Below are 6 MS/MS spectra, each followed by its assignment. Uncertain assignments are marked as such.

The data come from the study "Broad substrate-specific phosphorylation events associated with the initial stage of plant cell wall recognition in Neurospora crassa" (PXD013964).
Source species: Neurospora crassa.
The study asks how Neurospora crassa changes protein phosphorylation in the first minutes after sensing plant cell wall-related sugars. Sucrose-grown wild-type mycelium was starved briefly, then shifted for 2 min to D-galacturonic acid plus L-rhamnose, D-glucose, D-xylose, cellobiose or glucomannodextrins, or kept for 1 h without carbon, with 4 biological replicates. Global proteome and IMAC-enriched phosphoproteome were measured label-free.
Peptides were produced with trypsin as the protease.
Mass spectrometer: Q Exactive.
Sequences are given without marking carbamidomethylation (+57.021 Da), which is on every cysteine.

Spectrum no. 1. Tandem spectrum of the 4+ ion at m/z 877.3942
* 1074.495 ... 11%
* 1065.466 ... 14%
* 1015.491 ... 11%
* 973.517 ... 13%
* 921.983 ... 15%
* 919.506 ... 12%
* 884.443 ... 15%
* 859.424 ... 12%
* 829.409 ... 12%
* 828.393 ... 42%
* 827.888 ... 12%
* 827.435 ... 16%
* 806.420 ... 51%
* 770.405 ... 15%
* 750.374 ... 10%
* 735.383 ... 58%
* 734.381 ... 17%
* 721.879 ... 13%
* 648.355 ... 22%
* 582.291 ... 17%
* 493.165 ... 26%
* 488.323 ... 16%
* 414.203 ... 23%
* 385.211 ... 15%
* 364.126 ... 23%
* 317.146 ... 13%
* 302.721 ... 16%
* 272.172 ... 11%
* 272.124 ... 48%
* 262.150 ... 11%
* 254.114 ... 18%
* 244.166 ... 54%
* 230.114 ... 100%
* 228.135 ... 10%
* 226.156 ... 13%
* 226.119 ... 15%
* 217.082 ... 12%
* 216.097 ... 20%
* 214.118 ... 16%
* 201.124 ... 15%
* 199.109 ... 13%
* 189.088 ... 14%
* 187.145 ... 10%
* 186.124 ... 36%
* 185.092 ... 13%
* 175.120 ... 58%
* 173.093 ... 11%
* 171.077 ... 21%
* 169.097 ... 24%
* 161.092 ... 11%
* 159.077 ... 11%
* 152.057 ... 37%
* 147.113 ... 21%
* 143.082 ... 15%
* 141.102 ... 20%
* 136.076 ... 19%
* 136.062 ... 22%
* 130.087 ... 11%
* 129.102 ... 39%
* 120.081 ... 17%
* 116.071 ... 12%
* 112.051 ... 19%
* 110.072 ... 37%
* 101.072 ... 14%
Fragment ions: none
Peptide call: no peptide assigned

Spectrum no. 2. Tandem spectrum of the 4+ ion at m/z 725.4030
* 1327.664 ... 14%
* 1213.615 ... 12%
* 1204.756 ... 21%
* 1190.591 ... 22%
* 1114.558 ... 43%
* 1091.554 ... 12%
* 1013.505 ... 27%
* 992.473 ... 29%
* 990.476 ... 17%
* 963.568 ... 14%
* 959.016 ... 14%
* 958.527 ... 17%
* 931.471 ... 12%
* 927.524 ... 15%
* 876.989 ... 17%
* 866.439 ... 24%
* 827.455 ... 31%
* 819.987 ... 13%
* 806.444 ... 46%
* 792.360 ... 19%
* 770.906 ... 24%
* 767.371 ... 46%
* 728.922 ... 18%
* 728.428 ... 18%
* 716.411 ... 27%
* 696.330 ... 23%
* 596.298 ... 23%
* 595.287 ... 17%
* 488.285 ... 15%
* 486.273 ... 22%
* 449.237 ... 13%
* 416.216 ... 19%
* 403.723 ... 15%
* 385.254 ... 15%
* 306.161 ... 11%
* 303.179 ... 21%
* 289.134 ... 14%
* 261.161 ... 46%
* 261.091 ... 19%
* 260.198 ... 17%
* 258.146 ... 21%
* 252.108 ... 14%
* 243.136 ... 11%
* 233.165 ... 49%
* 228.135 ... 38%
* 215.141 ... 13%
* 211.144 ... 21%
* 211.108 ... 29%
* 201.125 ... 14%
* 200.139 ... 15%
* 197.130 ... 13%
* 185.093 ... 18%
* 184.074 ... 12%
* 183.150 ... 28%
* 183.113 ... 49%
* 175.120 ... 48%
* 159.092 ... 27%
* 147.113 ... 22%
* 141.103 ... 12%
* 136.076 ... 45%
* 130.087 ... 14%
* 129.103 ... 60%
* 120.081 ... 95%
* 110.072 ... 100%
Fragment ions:
m/z 175.120: y1
m/z 303.179: y3
m/z 595.287: y5
m/z 696.330: y6
m/z 767.371: y7
m/z 866.439: y8
m/z 1013.505: y9
m/z 1114.558: y10
m/z 1213.615: y11
m/z 1327.664: y12
m/z 228.135: b2
m/z 211.108: b2-NH3
m/z 200.139: a2
m/z 110.072: immonium H
m/z 120.081: immonium F
m/z 136.076: immonium Y
Peptide call: LNPSVTLQRPIVLHNVTFVATYEGAR at M+3
Certainty: strong, 85%
Competing matches: other (very weak, 15%)

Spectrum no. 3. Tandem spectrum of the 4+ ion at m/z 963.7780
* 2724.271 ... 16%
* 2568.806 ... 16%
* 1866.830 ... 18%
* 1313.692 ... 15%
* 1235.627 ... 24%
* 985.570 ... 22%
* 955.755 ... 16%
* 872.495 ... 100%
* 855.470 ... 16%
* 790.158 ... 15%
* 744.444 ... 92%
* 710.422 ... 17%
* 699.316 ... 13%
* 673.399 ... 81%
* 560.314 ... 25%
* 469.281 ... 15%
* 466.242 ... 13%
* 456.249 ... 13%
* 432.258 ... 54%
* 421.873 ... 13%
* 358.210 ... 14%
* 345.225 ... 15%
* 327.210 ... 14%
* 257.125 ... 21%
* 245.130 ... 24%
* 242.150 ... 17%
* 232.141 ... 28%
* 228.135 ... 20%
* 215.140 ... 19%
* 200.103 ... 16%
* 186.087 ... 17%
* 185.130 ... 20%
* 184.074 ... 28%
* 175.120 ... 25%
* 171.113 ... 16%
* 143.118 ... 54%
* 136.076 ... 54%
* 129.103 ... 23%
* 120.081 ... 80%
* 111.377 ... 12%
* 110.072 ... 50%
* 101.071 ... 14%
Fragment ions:
m/z 175.120: y1
m/z 232.141: y2
m/z 345.225: y3
m/z 432.258: y4
m/z 560.314: y5
m/z 673.399: y6
m/z 744.444: y7
m/z 872.495: y8
m/z 985.570: y9
m/z 171.113: b2
m/z 228.135: b3
m/z 710.422: b8
m/z 855.470: y8-NH3
m/z 143.118: a2
m/z 185.130: internal AI
m/z 186.087: internal GQ
m/z 200.103: internal QA
m/z 215.140: internal TL
m/z 242.150: internal LQ
m/z 257.125: internal GQA
m/z 101.071: immonium Q
Peptide call: GIGQAVAIALAEAGADILLVQRDETSTTTLQAIQSLGR at M+1
Certainty: strong, 85%
Competing matches: other (very weak, 15%)

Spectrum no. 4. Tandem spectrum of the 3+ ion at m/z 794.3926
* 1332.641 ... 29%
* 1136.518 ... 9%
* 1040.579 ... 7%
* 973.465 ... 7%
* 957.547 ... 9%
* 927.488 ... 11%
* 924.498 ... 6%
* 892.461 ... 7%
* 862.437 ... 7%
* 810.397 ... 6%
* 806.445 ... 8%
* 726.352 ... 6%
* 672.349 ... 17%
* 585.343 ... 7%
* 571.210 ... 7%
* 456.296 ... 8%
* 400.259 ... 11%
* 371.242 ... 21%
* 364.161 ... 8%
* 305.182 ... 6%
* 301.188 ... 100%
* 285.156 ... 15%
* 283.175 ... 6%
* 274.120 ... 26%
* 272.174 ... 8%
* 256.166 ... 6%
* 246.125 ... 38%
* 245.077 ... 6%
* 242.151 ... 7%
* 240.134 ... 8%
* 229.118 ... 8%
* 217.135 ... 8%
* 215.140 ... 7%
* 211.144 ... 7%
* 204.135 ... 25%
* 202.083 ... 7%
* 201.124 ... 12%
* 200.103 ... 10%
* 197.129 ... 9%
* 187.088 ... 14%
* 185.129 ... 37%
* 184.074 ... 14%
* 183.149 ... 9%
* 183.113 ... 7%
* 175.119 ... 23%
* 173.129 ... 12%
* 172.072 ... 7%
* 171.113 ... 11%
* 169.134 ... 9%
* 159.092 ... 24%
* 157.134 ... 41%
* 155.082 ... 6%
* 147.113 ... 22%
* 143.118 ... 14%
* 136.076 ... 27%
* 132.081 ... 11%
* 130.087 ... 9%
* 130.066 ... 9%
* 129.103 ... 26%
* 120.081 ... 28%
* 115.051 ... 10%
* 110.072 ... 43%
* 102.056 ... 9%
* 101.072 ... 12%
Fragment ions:
m/z 175.119: y1
m/z 272.174: y2
m/z 371.242: y3
m/z 672.349: y5
m/z 1136.518: y8
m/z 1332.641: y10
m/z 185.129: b2
m/z 256.166: b3
m/z 726.352: y11-H2O++
m/z 157.134: a2
m/z 364.161: internal PEH
m/z 101.072: immonium Q
m/z 102.056: immonium E
m/z 110.072: immonium H
m/z 136.076: immonium Y
m/z 159.092: immonium W
Peptide call: ALAQSITPEHPVYWDWDVPR at M+1
Certainty: moderate, 75%
Competing matches: ALAQ[Deamidated]SITPEHPVYWDWDVPR (very weak, 15%)

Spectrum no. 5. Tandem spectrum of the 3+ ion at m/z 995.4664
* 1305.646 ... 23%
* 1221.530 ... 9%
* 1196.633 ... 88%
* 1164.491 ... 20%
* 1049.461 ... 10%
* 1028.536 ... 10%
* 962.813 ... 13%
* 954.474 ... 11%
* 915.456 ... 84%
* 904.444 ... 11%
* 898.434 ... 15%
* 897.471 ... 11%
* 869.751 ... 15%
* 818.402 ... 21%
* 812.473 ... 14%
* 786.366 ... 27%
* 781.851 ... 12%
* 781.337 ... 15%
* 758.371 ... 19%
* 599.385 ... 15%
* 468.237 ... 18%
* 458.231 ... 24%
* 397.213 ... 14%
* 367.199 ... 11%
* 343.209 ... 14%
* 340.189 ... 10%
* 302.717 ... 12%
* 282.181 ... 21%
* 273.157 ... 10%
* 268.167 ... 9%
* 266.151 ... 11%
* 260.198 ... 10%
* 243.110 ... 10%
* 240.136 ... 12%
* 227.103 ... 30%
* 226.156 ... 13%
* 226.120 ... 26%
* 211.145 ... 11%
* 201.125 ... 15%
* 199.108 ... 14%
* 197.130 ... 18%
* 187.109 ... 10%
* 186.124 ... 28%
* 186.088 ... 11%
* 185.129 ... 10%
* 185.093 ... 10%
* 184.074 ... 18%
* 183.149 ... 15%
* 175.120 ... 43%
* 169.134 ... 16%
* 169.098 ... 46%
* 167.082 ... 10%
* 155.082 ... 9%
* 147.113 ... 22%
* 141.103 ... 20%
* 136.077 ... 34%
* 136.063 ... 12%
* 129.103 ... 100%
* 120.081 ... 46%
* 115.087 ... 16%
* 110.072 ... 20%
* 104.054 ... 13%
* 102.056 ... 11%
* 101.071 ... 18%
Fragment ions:
m/z 175.120: y1
m/z 818.402: y8
m/z 915.456: y9
m/z 458.231: y9++
m/z 1028.536: y10
m/z 1196.633: y12
m/z 136.077: b3++
m/z 898.434: y9-NH3
m/z 468.237: b6-H3PO4
m/z 786.366: b10-H3PO4
m/z 186.088: internal GGA
m/z 273.157: internal SGK
m/z 282.181: internal PAL
m/z 101.071: immonium Q
m/z 102.056: immonium E
m/z 104.054: immonium M
m/z 120.081: immonium F
Peptide call: GRGGAS[Phospho]GGGFPAMGQFSGKPALPPGTTSAER at M+1
Certainty: moderate, 80%
Competing matches: GRGGASGGGFPAMGQFS[Phospho]GKPALPPGTTSAER at M+1 (very weak, 5%); other (very weak, 15%)

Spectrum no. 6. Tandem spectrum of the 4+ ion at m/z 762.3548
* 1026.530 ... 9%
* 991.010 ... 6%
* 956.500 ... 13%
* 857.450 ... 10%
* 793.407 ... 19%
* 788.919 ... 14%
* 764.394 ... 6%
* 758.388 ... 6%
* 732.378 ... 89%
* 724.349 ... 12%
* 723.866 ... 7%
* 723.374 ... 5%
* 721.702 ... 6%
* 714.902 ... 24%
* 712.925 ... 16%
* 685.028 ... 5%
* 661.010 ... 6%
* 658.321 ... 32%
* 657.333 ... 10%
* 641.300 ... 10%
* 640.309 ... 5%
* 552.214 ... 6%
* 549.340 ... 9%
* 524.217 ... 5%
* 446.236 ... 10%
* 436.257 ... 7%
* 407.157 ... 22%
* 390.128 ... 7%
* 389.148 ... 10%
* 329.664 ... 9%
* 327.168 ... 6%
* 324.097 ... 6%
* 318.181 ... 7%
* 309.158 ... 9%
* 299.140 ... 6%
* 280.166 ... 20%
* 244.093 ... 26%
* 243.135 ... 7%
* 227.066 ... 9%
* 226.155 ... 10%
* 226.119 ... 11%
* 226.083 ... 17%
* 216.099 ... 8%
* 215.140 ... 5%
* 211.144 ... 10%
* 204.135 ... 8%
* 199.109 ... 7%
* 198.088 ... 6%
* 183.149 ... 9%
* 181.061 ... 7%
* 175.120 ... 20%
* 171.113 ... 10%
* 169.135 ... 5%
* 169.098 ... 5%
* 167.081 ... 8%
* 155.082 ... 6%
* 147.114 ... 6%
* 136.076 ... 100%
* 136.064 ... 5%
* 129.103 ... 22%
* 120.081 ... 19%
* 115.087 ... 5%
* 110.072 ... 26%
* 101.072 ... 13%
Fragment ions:
m/z 175.120: y1
m/z 724.349: y6
m/z 732.378: y13++
m/z 788.919: y14++
m/z 857.450: y15++
m/z 956.500: y17++
m/z 244.093: b2
m/z 407.157: b3
m/z 723.374: y13-H2O++
m/z 723.866: y13-NH3++
m/z 991.010: y18-H3PO4++
m/z 1026.530: y19-H3PO4++
m/z 226.083: b2-H2O
m/z 227.066: b2-NH3
m/z 389.148: b3-H2O
m/z 390.128: b3-NH3
m/z 552.214: b4-H2O
m/z 101.072: a1
m/z 216.099: a2
m/z 171.113: internal PT-CO
m/z 183.149: internal IP-CO
m/z 199.109: internal PT
m/z 211.144: internal IP
m/z 226.119: internal PQ
m/z 309.158: internal PTQ-H2O
m/z 327.168: internal PTQ
m/z 110.072: immonium H
m/z 136.076: immonium Y
Peptide call: QDYYPTQAS[Phospho]PTHIPQSAISRPMYSAR at M+1
Certainty: strong, 90%
Competing matches: nothing close